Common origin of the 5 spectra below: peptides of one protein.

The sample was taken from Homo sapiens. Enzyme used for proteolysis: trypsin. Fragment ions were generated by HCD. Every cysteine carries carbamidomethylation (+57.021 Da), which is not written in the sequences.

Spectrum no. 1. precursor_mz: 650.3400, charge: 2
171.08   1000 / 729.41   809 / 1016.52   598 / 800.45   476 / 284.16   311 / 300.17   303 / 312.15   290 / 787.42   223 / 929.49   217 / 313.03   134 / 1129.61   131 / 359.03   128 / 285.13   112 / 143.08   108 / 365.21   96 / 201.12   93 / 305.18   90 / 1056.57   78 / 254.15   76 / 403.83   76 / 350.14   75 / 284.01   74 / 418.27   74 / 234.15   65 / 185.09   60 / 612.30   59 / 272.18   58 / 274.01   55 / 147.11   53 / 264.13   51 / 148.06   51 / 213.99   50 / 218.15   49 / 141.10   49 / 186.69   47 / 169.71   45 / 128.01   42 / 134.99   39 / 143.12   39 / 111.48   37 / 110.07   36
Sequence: (+42.01)-QLSEAPVDLASK
Reliability: 0.99
Annotation:
  171.08 b1
  729.41 y7
  1016.52 y10
  800.45 y8
  284.16 b2
  312.15 int(PVD)
  929.49 y9
  1129.61 y11
  143.08 a1
  365.21 y7²⁺
  201.12 int(LS)
  305.18 y3
  418.27 y4
  234.15 y2
  147.11 y1

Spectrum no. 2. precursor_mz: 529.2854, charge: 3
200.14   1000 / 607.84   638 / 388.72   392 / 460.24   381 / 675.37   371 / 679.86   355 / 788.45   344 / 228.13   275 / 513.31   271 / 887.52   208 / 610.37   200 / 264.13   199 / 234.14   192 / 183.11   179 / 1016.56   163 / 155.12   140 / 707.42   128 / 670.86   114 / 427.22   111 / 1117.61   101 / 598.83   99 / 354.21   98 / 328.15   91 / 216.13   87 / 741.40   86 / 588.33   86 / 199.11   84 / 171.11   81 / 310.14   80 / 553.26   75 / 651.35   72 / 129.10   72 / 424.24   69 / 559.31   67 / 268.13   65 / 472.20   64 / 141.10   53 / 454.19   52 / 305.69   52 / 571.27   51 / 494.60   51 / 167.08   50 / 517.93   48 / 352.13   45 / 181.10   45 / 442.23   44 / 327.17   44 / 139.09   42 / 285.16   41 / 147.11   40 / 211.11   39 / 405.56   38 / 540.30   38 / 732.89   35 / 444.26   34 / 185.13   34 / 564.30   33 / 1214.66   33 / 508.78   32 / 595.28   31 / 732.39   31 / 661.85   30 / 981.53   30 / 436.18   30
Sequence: NLGSPTQ(+0.98)VISKPESK
Reliability: 0.99
Annotation:
  200.14 a2
  607.84 y11²⁺
  460.24 y4
  675.37 y6
  679.86 y13²⁺
  788.45 y7
  228.13 b2
  887.52 y8
  234.14 y2
  1016.56 y9
  670.86 y13-H2O²⁺
  427.22 int(PTQ(+0.98)V)
  1117.61 y10
  598.83 y11-H2O²⁺
  328.15 int(PTQ(+0.98))
  216.13 y2-H2O
  588.33 y5
  199.11 int(PT)
  171.11 int(LG)
  310.14 int(PTQ(+0.98)-H2O)
  553.26 b6-NH3
  651.35 y12²⁺
  129.10 y1-H2O
  559.31 y10²⁺
  268.13 b3-NH3
  181.10 int(PT-H2O)
  442.23 y4-H2O
  285.16 b3
  147.11 y1
  211.11 b2-NH3
  540.30 int(PTQ(+0.98)VI)
  444.26 y8²⁺
  1214.66 y11
  508.78 y9²⁺

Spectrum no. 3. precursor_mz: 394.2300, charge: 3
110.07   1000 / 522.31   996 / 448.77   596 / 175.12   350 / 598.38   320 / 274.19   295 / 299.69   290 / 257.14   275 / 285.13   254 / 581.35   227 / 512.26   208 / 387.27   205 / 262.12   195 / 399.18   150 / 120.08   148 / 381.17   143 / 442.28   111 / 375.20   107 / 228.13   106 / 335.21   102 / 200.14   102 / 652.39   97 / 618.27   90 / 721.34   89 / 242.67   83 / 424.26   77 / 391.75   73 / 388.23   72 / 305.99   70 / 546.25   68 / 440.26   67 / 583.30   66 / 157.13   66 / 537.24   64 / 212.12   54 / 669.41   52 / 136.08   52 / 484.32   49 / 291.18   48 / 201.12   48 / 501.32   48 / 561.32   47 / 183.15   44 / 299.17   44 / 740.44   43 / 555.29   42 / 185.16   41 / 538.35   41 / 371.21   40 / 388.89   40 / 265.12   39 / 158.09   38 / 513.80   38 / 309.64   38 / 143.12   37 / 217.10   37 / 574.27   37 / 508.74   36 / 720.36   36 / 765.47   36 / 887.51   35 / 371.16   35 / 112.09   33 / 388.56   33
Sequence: HFNLAPLGRR
Reliability: 0.90
Annotation:
  110.07 H immonium
  522.31 y9²⁺
  448.77 y8²⁺
  175.12 y1
  598.38 y5
  299.69 y5²⁺
  257.14 a2
  285.13 b2
  581.35 y5-NH3
  512.26 b4
  262.12 int(FN)
  399.18 b3
  120.08 F immonium
  381.17 b3-H2O
  375.20 int(FNL)
  228.13 int(NL)
  335.21 y6²⁺
  200.14 int(NL-CO)
  652.39 y6-NH3
  424.26 int(PLGR)
  391.75 y7²⁺
  440.26 y8-NH3²⁺
  583.30 b5
  669.41 y6
  291.18 y5-NH3²⁺
  501.32 y4
  299.17 int(NLA)
  371.21 y3-NH3
  158.09 y1-NH3
  513.80 y9-NH3²⁺
  765.47 y7-NH3
  112.09 R-NH3 immonium

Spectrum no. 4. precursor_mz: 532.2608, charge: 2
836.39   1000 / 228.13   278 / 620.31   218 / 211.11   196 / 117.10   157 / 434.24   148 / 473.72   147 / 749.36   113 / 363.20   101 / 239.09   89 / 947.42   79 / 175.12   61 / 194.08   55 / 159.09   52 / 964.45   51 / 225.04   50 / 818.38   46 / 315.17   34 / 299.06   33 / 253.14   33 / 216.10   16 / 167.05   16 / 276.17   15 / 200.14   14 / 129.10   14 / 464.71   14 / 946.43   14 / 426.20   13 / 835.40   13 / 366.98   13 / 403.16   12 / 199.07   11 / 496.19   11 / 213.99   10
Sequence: VQSQ(+0.98)WASTR
Reliability: 0.99
Annotation:
  836.39 y7
  228.13 b2
  620.31 y5
  211.11 b2-NH3
  434.24 y4
  473.72 y8-H2O²⁺
  749.36 y6
  363.20 y3
  947.42 y8-NH3
  175.12 y1
  159.09 W immonium
  964.45 y8
  818.38 y7-H2O
  315.17 b3
  216.10 int(QS)
  276.17 y2
  200.14 a2
  946.43 y8-H2O
  426.20 b4-H2O
  403.16 int(SQ(+0.98)W)

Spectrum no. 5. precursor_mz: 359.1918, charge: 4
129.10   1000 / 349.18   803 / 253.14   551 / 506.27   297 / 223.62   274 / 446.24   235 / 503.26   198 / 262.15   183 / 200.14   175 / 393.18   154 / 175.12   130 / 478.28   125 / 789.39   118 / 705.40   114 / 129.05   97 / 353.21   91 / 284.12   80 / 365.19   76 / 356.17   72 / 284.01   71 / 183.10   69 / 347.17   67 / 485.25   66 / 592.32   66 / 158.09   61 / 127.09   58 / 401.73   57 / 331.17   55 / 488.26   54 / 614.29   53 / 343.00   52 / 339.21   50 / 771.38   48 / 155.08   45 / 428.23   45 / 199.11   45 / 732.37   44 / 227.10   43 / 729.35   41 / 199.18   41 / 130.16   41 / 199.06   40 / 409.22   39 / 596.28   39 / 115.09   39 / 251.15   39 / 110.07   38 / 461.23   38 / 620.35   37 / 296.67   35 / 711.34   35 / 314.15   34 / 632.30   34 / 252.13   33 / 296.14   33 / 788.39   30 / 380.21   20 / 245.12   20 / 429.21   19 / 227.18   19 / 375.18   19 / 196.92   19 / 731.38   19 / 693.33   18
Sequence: AKPGTHLPQ(+0.98)GPSSR
Reliability: 0.98
Annotation:
  349.18 y3
  506.27 int(PGTHL)
  223.62 y4²⁺
  446.24 y4
  503.26 y5
  262.15 y2
  200.14 b2
  175.12 y1
  705.40 b7
  353.21 b7²⁺
  284.12 int(PQ(+0.98)G)
  356.17 y7-H2O²⁺
  485.25 y5-H2O
  592.32 b6
  158.09 y1-NH3
  127.09 int(PG-CO)
  401.73 b8²⁺
  331.17 y3-H2O
  614.29 y6-H2O
  155.08 int(PG)
  428.23 y4-H2O
  199.11 int(PQ(+0.98)-CO)
  227.10 int(PQ(+0.98))
  729.35 y7
  409.22 int(GTHL)
  251.15 int(HL)
  110.07 H immonium
  296.67 b6²⁺
  711.34 y7-H2O
  632.30 y6
  252.13 y5²⁺
  296.14 int(GTH)
  245.12 y2-NH3
  429.21 y4-NH3

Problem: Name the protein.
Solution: TERF1-interacting nuclear factor 2 (TINF2, Q9BSI4).

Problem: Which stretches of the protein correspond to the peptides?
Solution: QLSEAPVDLASK (120-131), AKPGTHLPQGPSSR (234-247), HFNLAPLGRR (257-266), VQSQWASTR (268-276), NLGSPTQVISKPESK (292-306).

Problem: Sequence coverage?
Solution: Residue count: 60 covered of 451 total (13%).